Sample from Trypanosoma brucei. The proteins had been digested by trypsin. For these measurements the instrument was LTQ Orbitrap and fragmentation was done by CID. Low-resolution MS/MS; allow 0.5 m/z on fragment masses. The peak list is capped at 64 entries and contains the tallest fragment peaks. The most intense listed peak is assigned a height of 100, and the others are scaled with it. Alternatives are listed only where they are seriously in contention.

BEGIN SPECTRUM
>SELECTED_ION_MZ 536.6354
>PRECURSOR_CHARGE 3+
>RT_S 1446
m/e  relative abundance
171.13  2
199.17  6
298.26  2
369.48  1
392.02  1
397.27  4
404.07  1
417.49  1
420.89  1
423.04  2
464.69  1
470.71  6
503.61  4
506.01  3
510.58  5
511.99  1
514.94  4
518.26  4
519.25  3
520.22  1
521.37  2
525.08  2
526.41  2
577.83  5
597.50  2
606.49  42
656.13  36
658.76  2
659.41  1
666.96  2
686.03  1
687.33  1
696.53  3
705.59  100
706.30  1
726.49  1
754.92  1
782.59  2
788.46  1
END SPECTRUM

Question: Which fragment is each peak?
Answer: 506.01 -> y9++, 577.83 -> y11++ +SG, 606.49 -> y12++ +G, 656.13 -> y13++ +V, 705.59 -> y14++ +V, 199.17 -> b2 +VV, 298.26 -> b3 +V, 397.27 -> b4 +V, 510.58 -> b11++, 696.53 -> y14-H2O++

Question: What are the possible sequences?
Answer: VVVVGSGAVNHTALER - 0.99